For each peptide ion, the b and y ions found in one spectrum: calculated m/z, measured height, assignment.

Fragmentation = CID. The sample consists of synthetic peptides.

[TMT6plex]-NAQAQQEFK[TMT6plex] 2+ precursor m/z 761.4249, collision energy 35
344.213 39 b1
376.276 50 y1
415.250 39 b2
454.756 3 y5 2+
523.344 96 y2
543.309 100 b3
589.822 9 y8 2+
614.346 38 b4
652.387 58 y3
742.405 47 b5
780.445 47 y4
870.463 36 b6
908.504 36 y5
979.541 89 y6
999.506 91 b7
1107.600 41 y7
1146.574 59 b8
1178.637 55 y8

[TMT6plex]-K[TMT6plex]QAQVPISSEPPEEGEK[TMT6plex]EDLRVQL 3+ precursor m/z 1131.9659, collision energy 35
358.247 2 b2 2+
393.766 2 b3 2+
457.795 8 b4 2+
507.329 8 b5 2+
515.330 10 y4
555.855 3 b6 2+
587.428 8 b1
612.397 6 b7 2+
615.374 3 y8 2+
628.414 56 y5
655.913 4 b8 2+
699.429 2 b9 2+
708.406 10 y10 2+
715.487 6 b2
743.441 5 y6
763.951 14 b10 2+
772.928 10 y11 2+
786.524 5 b3
812.477 2 b11 2+
837.449 5 y12 2+
872.484 5 y7
885.975 6 y13 2+
914.582 21 b4
925.525 11 b13 2+
934.502 100 y14 2+
990.046 5 b14 2+
999.023 2 y15 2+
1013.651 38 b5
1018.557 4 b15 2+
1042.539 5 y16 2+
1083.078 6 b16 2+
1086.055 6 y17 2+
1110.703 1 b6
1191.124 19 y19 2+
1223.788 7 b7
1229.741 3 y8
1240.658 24 y20 2+
1261.707 4 b17 2+
1304.687 1 y21 2+
1310.820 3 b8
1326.228 6 b18 2+
1340.206 5 y22 2+
1383.742 87 b19 2+
1397.852 6 b9
1404.235 3 y23 2+
1415.806 7 y10
1440.284 3 b20 2+
1518.334 1 b21 2+
1526.894 45 b10
1544.848 3 y11
1770.943 4 y13
1850.042 3 b13
1867.996 10 y14
1979.085 2 b14

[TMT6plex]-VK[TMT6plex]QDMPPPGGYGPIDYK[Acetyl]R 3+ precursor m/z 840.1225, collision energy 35
329.239 4 b1
343.752 2 b2 2+
345.224 2 y2
407.781 2 b3 2+
417.229 2 y6 2+
465.295 91 b4 2+
508.288 27 y3
530.815 58 b5 2+
555.783 3 y9 2+
579.341 40 b6 2+
584.293 1 y10 2+
623.315 5 y4
627.868 19 b7 2+
632.820 15 y11 2+
676.394 5 b8 2+
681.346 57 y12 2+
686.497 3 b2
704.905 8 b9 2+
729.872 100 y13 2+
733.416 12 b10 2+
736.399 1 y5
795.393 10 y14 2+
814.555 15 b3
833.452 3 y6
843.458 3 b12 2+
852.906 1 y15 2+
890.473 16 y7
891.984 8 b13 2+
916.935 2 y16 2+
929.582 32 b4
948.526 6 b14 2+
1006.040 15 b15 2+
1053.536 5 y8
1060.623 64 b5
1087.571 4 b16 2+
1095.564 8 y17 2+
1110.558 6 y9
1157.675 5 b6
1167.579 9 y10
1172.624 11 b17 2+
1264.632 28 y11
1361.685 27 y12
1458.738 19 y13
1465.824 1 b10
1589.778 18 y14

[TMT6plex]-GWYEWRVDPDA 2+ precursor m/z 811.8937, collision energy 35
554.282 4 b6 2+
661.330 100 b8 2+
765.377 14 b4
767.370 32 b10 2+
858.410 6 y7

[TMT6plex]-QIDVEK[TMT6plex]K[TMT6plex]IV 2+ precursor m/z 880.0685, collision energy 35
358.229 100 b1
471.313 78 b2
473.347 9 y4 2+
586.340 53 b3
587.402 50 y6 2+
588.428 9 y3
644.916 3 y7 2+
685.408 6 b4
701.458 9 y8 2+
764.987 56 b7 2+
814.451 53 b5
821.529 100 b8 2+
945.686 19 y4
1074.729 12 y5
1171.709 9 b6
1173.797 41 y6
1288.824 16 y7
1401.908 12 y8

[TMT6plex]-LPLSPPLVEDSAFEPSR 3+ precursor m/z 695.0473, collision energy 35
244.627 4 y4 2+
262.151 1 y2
318.161 2 y5 2+
343.254 40 b1
359.204 86 y3
440.307 4 b2
454.709 2 y8 2+
488.246 81 y4
519.230 20 y9 2+
553.391 28 b3
568.765 14 y10 2+
625.307 3 y11 2+
635.315 100 y5
640.423 98 b4
673.833 31 y12 2+
706.352 27 y6
722.359 62 y13 2+
737.476 2 b5
765.875 13 y14 2+
793.384 16 y7
822.417 3 y15 2+
834.529 3 b6
870.944 4 y16 2+
908.411 19 y8
947.613 23 b7
1037.453 18 y9
1046.681 23 b8
1136.522 3 y10
1175.724 4 b9
1346.659 2 y12
1448.820 2 b12

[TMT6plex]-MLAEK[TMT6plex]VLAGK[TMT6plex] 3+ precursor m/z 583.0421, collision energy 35
358.747 1 y5 2+
361.211 22 b1
376.276 24 y1
433.297 47 y2
474.295 17 b2
504.334 67 y3
516.320 57 b5 2+
537.376 65 y6 2+
545.332 14 b3
565.854 77 b6 2+
601.897 20 y7 2+
617.418 59 y4
622.396 100 b7 2+
637.416 43 y8 2+
657.915 59 b8 2+
674.374 28 b4
686.425 18 b9 2+
693.958 65 y9 2+
716.487 24 y5
1031.632 1 b5
1130.701 2 b6
1243.785 1 b7
1314.822 2 b8

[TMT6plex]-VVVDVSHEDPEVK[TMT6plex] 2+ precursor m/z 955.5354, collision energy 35
329.239 4 b1
376.276 10 y1
428.307 5 b2
473.258 2 y6 2+
475.344 9 y2
527.375 4 b3
604.387 1 y3
605.319 1 b9 2+
642.402 30 b4
701.440 100 y4
718.367 2 b11 2+
741.471 11 b5
767.901 1 b12 2+
791.420 4 y12 2+
816.466 6 y5
828.503 9 b6
945.509 1 y6
965.562 2 b7
1082.568 5 y7
1094.604 8 b8
1169.600 9 y8
1209.631 61 b9
1268.668 9 y9
1383.695 3 y10
1435.727 3 b11
1482.764 3 y11
1534.795 3 b12
1581.832 2 y12

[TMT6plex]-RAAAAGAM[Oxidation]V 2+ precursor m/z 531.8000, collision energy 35
399.743 44 b7 2+
464.217 22 y5
473.261 100 b8 2+
798.478 22 b7

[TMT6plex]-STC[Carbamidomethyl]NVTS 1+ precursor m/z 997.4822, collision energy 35
317.202 3 b1
418.250 8 b2
578.281 11 b3
681.287 1 y6
692.323 78 b4
791.392 100 b5
892.440 71 b6

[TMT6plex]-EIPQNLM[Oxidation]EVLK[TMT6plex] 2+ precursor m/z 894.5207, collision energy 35
359.213 50 b1
376.276 38 y1
472.297 100 b2
489.360 25 y2
588.428 12 y3
658.876 25 y9 2+
715.418 12 y10 2+
811.451 12 b5
864.506 25 y5
924.535 25 b6
1316.745 100 y9
1412.766 25 b10
1429.829 12 y10

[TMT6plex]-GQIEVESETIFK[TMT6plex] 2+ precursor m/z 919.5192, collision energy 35
287.192 9 b1
376.276 45 y1
415.250 41 b2
523.344 75 y2
528.334 31 b3
591.334 2 y8 2+
636.428 24 y3
657.377 100 b4
712.398 1 y10 2+
737.476 52 y4
756.445 50 b5
866.518 22 y5
885.488 78 b6
953.551 70 y6
972.520 16 b7
1082.593 62 y7
1101.562 39 b8
1181.661 54 y8
1202.610 30 b9
1310.704 44 y9
1315.694 22 b10
1423.788 20 y10
1462.763 27 b11
1551.847 4 y11

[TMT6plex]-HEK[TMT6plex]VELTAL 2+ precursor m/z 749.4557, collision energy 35
367.229 7 b1
476.803 17 b4 2+
496.272 9 b2
541.324 68 b5 2+
597.866 70 b6 2+
648.390 85 b7 2+
683.908 100 b8 2+
853.530 2 b3
952.598 3 b4
1002.640 12 y7
1081.641 3 b5
1131.682 8 y8
1194.725 2 b6